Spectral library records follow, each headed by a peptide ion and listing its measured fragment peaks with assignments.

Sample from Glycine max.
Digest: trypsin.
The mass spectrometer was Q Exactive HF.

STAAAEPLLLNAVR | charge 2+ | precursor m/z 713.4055
101.072 69
102.055 143 imm. E
110.072 69
115.087 101 internal-AA-CO
116.071 86
120.081 272
129.102 230
130.065 113
130.086 88
136.076 213
143.081 247 internal-AA
145.097 27 internal-TA-CO
147.113 121
155.081 75 internal-TA-H2O
157.097 34
159.091 197
161.092 82 a2+
163.112 38
169.097 69
171.076 339 b2-H2O+
171.112 29 internal-AV
173.092 259 internal-TA
175.119 193 y1+
183.149 108 internal-PL-CO
185.092 86
185.165 145
187.144 28
189.087 122 b2+
197.128 35
201.087 278 internal-AE
204.135 31
211.144 106 internal-PL
212.102 37
213.160 34
214.118 104 internal-AAA
226.119 34 internal-TAA-H2O
228.097 55
242.113 445 b3-H2O+
244.129 79 internal-TAA
248.161 80
260.124 188 b3+
272.123 39 internal-AAE
283.140 27
286.139 73
295.140 31
313.151 119 b4-H2O+
315.164 31 internal-TAAA
324.228 33 internal-PLL
331.161 216 b4+
343.161 96 internal-AAAE
366.176 95
384.187 76 b5-H2O+
402.197 79 b5+
458.296 158
459.263 32 y4+
572.350 94 y5+
685.430 71 y6+
692.390 35
793.435 87
895.570 999 y8+
1024.610 166 y9+
1036.533 37
1095.644 218 y10+
1166.672 74 y11+
Match probability: 99%

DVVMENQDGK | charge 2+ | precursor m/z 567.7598
83.061 31
84.045 31 imm. E-H2O
84.081 257 imm. K-NH3
86.097 52
92.359 31
104.053 52 imm. M
110.072 999
112.087 27
120.081 193
127.086 54
129.102 243 y1-H2O+
130.086 152 y1-NH3+
136.076 153
138.066 26
147.113 283 y1+
155.082 29
155.118 110
157.097 200
175.119 50
181.108 54
185.092 51
187.107 802 a2+
203.122 95
204.134 38 y2+
215.102 428 b2+
218.150 137
225.099 27
232.140 177
235.083 27
242.113 29
253.093 425
288.202 113
303.177 52
305.182 107
314.171 45 b3+
319.161 47 y3+
334.149 86
352.163 44
414.184 46
447.220 37 y4+
452.252 34
481.206 36
510.228 53
561.260 37 y5+
596.305 40
653.323 54
664.267 99
673.292 44
682.276 54
690.300 141 y6+
730.313 171
821.350 201 y7+
881.430 51
920.400 53
996.451 128
Match probability: 99%

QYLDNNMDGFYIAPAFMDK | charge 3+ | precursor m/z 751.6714
169.097 243 internal-AP
175.119 85
177.102 64
186.087 62
197.128 65
219.113 51 internal-AF
240.134 85 internal-APA
247.107 77
249.159 226 internal-YL-CO
262.139 198 y2+
264.134 95 a2+
269.124 82
272.171 938
274.119 83 b2-H2O+
277.154 97 internal-YL
283.144 47
287.135 80
292.128 91 b2+
316.165 356 internal-PAF
344.121 71 internal-DNN
348.192 48 internal-YIA
354.672 77 y6++
359.206 114
387.202 133 b3-H2O+
388.190 90 b3-NH3+
393.179 291 y3+
394.136 61
416.193 53
419.210 65
442.246 51
447.206 99 internal-PAFM
457.206 47 internal-LDNN
502.226 63 b4-H2O+
518.239 70
540.247 292 y4+
543.286 67
562.232 215 internal-PAFMD
611.286 129 y5+
616.272 56 b5-H2O+
633.267 70
634.280 69 b5+
656.375 58
708.337 999 y6+
714.281 60
730.315 77 b6-H2O+
731.301 158 b6-NH3+
748.328 102 b6+
761.373 53
769.459 53
779.373 695 y7+
862.342 96 b7-NH3+
892.456 303 y8+
899.506 46
969.533 160
1017.358 67
1033.400 65 b9-H2O+
1034.392 108 b9-NH3+
1051.418 109 b9+
1055.525 133 y9+
1059.542 47
1068.596 67
1180.473 61 b10-H2O+
1181.456 92 b10-NH3+
1198.476 51 b10+
Match probability: 99%

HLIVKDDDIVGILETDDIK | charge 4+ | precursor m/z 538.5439
157.134 63
159.091 70
171.112 123 internal-GI
173.128 57
175.119 289
181.096 182
185.092 67
185.165 68
187.144 69
195.076 111
197.128 139
199.107 115
201.123 282 internal-DI-CO
213.086 114
215.139 347 internal-LE-CO
217.082 109 internal-TD
223.155 607 a2+
228.134 61
229.118 143 internal-DI
231.061 74 internal-DD
233.165 68
242.149 65
243.134 274 internal-LE
251.150 999 b2+
260.197 852 y2+
280.167 120
294.183 58
332.108 647 internal-TDD
346.088 56 internal-DDD
346.223 277 b3-H2O+
364.235 437 b3+
375.224 286 y3+
397.131 91
443.143 299
461.149 207 internal-ETDD
463.303 395 b4+
489.280 59
490.249 227 y4+
511.289 64
511.795 116
556.229 72
574.241 133
589.338 179
590.329 131
591.298 913 y5+
661.329 147
686.335 67
702.330 381 y6-H2O+
720.338 863 y6+
743.360 171
758.453 134
803.441 66 b7-H2O+
813.416 140
821.457 119 b7+
833.423 373 y7+
918.464 156 b8-H2O+
936.476 119 b8+
955.516 60
993.500 116
1050.570 62
1106.588 106
1107.586 124
1205.657 119 b11+
1206.660 156 b11+ isotope
Match probability: 99%